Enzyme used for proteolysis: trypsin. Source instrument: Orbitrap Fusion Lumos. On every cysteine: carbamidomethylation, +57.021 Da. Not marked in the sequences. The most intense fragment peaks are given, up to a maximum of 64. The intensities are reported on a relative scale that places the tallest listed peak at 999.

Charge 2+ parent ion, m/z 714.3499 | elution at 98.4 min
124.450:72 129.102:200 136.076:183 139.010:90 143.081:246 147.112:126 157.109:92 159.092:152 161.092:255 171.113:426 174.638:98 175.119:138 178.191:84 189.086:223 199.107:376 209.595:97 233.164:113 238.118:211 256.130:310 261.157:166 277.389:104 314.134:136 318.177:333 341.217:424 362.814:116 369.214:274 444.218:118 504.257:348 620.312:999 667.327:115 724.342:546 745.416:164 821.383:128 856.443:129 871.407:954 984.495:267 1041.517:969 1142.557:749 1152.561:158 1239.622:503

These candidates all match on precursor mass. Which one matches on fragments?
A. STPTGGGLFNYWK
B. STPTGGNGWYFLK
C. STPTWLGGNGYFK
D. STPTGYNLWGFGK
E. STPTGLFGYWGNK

E. Compare the matched b and y ions: 8 for A, 8 for B, 6 for C, 8 for D and 14 for E.

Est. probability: 0.99
Peak identities: {"y1-H2O": 129.102, "imm Y": 136.076, "y1": 147.112, "imm W": 159.092, "a2": 161.092, "internal GL": 171.113, "b2": 189.086, "internal TP": 199.107, "internal PTG-H2O": 238.118, "internal PTG": 256.130, "y2": 261.157, "y3": 318.177, "internal PTGL": 369.214, "b5": 444.218, "y4": 504.257, "y11²⁺": 620.312, "y5": 667.327, "y6": 724.342, "y7": 871.407, "y8": 984.495, "y9": 1041.517, "y10": 1142.557, "y11": 1239.622}